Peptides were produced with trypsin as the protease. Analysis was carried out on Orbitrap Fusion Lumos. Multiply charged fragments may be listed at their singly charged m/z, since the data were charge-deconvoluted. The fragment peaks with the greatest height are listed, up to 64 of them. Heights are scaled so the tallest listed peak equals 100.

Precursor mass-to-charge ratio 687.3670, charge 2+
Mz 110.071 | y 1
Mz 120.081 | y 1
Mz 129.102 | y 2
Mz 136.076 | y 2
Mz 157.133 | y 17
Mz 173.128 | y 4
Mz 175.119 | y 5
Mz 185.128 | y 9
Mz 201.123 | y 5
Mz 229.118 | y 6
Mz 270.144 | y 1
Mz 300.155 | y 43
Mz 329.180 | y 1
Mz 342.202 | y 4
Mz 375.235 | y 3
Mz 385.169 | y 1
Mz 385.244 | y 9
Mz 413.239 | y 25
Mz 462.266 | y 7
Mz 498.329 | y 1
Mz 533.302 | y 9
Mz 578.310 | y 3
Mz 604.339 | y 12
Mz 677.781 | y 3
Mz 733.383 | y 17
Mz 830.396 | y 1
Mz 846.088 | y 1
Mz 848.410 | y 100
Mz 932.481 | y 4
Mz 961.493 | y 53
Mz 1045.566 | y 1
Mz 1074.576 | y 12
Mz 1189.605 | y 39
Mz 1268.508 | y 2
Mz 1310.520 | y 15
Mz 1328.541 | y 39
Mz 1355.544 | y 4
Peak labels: 175.119 y(1), 375.235 y(3), 462.266 y(4), 533.302 y(5), 604.339 y(6), 733.383 y(7), 848.410 y(8), 961.493 y(9), 1074.576 y(10), 1189.605 y(11), 185.128 b(2), 300.155 b(3), 413.239 b(4), 830.396 y(8)-H2O, 157.133 a(2), 385.244 a(4), 173.128 internal SI-CO, 201.123 internal SI, 229.118 internal ID, 342.202 internal IDL
Proposed peptide: AIDLIDEAASSIR (99%)
Theoretical neutral mass: 1372.7198 Da; Backbone bonds with an ion: 10 of 12; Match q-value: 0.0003